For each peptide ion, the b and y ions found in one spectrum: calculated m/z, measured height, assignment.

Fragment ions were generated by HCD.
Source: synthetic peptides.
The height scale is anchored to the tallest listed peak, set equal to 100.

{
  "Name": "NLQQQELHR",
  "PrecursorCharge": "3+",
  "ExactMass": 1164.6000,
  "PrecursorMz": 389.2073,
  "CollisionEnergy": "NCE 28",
  "Mz": [312.178, 175.119, 682.363, 554.305, 425.262, 228.134, 469.744, 526.286, 810.422, 405.714, 213.135, 356.193, 341.685],
  "rel": [100, 79, 74, 69, 67, 28, 26, 25, 22, 19, 16, 14, 7],
  "annotation": ["y2", "y1", "y5", "y4", "y3", "b2", "y7++", "y8++", "y6", "y6++", "y3++", "b3", "y5++"]
}

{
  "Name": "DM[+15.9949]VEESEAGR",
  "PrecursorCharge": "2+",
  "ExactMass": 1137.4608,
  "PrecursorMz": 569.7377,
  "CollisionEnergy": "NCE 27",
  "Mz": [876.406, 263.070, 777.337, 648.295, 519.252, 362.138, 303.178, 491.181, 432.220, 232.140, 512.224, 620.223, 175.119, 438.707, 707.255],
  "rel": [100, 98, 90, 47, 29, 28, 10, 10, 8, 6, 4, 3, 2, 2, 1],
  "annotation": ["y8", "b2", "y7", "y6", "y5", "b3", "y3", "b4", "y4", "y2", "y9++", "b5", "y1", "y8++", "b6"]
}

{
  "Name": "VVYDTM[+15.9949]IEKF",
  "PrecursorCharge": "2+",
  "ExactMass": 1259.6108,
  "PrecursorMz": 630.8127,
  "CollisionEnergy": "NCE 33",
  "Mz": [199.144, 1062.481, 294.181, 784.391, 899.418, 423.224, 536.308, 166.086, 1161.550, 683.343, 548.273, 531.744, 725.317, 392.699, 838.401, 362.207],
  "rel": [100, 92, 48, 40, 39, 23, 19, 14, 12, 11, 5, 3, 3, 3, 1, 1],
  "annotation": ["b2", "y8", "y2", "y6", "y7", "y3", "y4", "y1", "y9", "y5", "b9++", "y8++", "b6", "y6++", "b7", "b3"]
}

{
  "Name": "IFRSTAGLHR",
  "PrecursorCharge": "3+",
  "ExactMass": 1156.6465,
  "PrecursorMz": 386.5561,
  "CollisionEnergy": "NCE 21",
  "Mz": [522.789, 482.283, 312.178, 449.254, 733.399, 241.645, 553.320, 605.341, 175.119, 156.593, 676.378, 425.262, 277.164, 213.135, 846.483, 303.174, 338.692, 261.160, 417.261, 504.293, 371.204],
  "rel": [100, 29, 18, 17, 13, 11, 8, 7, 7, 6, 6, 6, 5, 3, 3, 2, 1, 1, 1, 1, 1],
  "annotation": ["y9++", "y4", "y2", "y8++", "b7", "y4++", "y5", "b5", "y1", "y2++", "b6", "y3", "y5++", "y3++", "b8", "b5++", "b6++", "b2", "b3", "b4", "y7++"]
}